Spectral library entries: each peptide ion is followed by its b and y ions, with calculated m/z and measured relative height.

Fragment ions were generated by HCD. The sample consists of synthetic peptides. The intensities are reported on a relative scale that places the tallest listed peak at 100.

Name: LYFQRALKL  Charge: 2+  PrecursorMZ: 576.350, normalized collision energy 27
132.102 7 = y1
260.197 44 = y2
277.155 41 = b2
373.281 4 = y3
390.214 4 = b6²⁺
424.223 5 = b3
438.277 36 = y7²⁺
444.318 3 = y4
446.756 2 = b7²⁺
510.803 31 = b8²⁺
519.808 82 = y8²⁺
600.419 8 = y5
708.383 6 = b5
728.478 19 = y6
779.420 18 = b6
875.546 85 = y7
892.504 100 = b7
1020.599 7 = b8
1038.609 14 = y8

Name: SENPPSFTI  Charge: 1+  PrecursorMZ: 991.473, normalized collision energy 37
217.082 32 = b2
233.150 12 = y2
331.125 15 = b3
380.218 4 = y3
428.178 3 = b4
525.230 2 = b5
564.303 22 = y5
661.356 100 = y6
759.331 1 = b7

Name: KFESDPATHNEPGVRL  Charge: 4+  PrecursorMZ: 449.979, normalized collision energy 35
132.102 34 = y1
271.176 31 = y5²⁺
276.171 12 = b2
288.203 8 = y2
387.271 8 = y3
397.547 10 = y11³⁺
405.213 24 = b3
444.293 34 = y4
461.249 33 = y8²⁺
492.245 17 = b4
511.773 25 = y9²⁺
541.346 100 = y5
547.291 23 = y10²⁺
564.259 3 = b10²⁺
595.817 34 = y11²⁺
607.272 50 = b5
628.781 5 = b11²⁺
670.388 14 = y6
784.431 40 = y7
921.490 6 = y8
1022.538 4 = y9

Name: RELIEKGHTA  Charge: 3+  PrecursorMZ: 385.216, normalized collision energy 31
191.103 13 = y2
257.143 2 = y5²⁺
286.151 39 = b2
328.162 6 = y3
385.183 6 = y4
399.235 100 = b3
413.743 2 = b7²⁺
482.272 31 = b8²⁺
512.319 31 = b4
641.362 11 = b5
642.321 8 = y6
769.457 5 = b6
826.478 4 = b7

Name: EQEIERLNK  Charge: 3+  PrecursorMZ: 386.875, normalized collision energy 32
147.113 83 = y1
258.108 6 = b2
261.156 32 = y2
265.674 31 = y4²⁺
330.195 100 = y5²⁺
374.240 13 = y3
386.737 93 = y6²⁺
451.259 30 = y7²⁺
530.341 35 = y4
659.383 98 = y5
772.468 23 = y6
901.510 3 = y7

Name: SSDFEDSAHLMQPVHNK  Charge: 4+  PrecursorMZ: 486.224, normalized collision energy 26
131.081 3 = y2²⁺
147.113 19 = y1
175.071 44 = b2
261.156 11 = y2
290.098 11 = b3
297.672 14 = y5²⁺
398.215 20 = y3
459.563 4 = y12³⁺
551.600 32 = y14³⁺
587.811 9 = y10²⁺
589.942 8 = y15³⁺
594.336 51 = y5
631.327 17 = y11²⁺
688.841 86 = y12²⁺
753.362 100 = y13²⁺
826.896 15 = y14²⁺
853.435 8 = y7
966.519 4 = y8

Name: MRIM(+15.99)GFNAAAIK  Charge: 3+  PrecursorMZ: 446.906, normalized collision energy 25
147.113 17 = y1
201.120 4 = b3²⁺
201.639 1 = y4²⁺
237.158 2 = y5²⁺
260.197 14 = y2
274.638 10 = b4²⁺
288.149 15 = b2
294.179 4 = y6²⁺
303.149 10 = b5²⁺
331.234 20 = y3
367.713 1 = y7²⁺
376.683 7 = b6²⁺
401.233 17 = b3
402.271 40 = y4
433.704 9 = b7²⁺
469.223 17 = b8²⁺
473.308 46 = y5
504.741 1 = b9²⁺
526.284 3 = y10²⁺
548.268 20 = b4
587.351 100 = y6
604.334 14 = y11²⁺
605.290 65 = b5
734.420 5 = y7
752.358 19 = b6
791.441 14 = y8
866.401 10 = b7
937.438 3 = b8
1079.512 1 = b10